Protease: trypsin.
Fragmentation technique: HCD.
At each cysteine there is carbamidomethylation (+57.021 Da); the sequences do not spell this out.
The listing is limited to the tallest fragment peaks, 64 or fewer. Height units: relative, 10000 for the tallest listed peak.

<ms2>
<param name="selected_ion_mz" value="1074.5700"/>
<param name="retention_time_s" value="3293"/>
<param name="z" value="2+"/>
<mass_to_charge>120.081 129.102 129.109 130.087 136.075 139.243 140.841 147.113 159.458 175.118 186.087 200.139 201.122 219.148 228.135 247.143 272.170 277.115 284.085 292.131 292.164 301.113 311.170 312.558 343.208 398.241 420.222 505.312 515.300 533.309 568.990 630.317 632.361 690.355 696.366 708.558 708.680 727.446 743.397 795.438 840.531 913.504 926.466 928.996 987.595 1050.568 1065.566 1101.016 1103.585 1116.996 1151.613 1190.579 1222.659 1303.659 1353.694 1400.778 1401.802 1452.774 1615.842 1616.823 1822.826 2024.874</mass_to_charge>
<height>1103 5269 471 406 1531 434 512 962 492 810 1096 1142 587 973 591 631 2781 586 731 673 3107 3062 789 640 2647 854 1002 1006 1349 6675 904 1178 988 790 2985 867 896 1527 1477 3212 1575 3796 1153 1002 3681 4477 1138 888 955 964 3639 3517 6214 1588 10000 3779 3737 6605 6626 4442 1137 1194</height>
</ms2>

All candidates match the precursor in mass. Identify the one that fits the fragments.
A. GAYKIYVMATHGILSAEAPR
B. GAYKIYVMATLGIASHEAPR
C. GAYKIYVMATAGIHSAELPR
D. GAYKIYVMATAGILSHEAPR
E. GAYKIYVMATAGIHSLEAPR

A - GAYKIYVMATHGILSAEAPR. Matching b and y ions: 19 for A, 16 for B, 15 for C, 16 for D and 16 for E.

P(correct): 0.99
Fragment annotation:
| m/z | ion |
|---|---|
| 1353.694 | y13 |
| 533.309 | b5 |
| 1615.842 | y15 |
| 1452.774 | y14 |
| 1222.659 | y12 |
| 1050.568 | y10 |
| 913.504 | y9 |
| 1151.613 | y11 |
| 795.438 | b7 |
| 292.164 | int(YK) |
| 696.366 | b6 |
| 272.170 | y2 |
| 343.208 | y3 |
| 136.075 | imm(Y) |
| 743.397 | y7 |
| 515.300 | b5-H2O |
| 630.317 | y6 |
| 926.466 | b8 |
| 1065.566 | p-H2O^2 |
| 505.312 | a5 |
| 420.222 | b4 |
| 928.996 | y17^2 |
| 175.118 | y1 |
| 292.131 | b3 |
| 201.122 | int(LS) |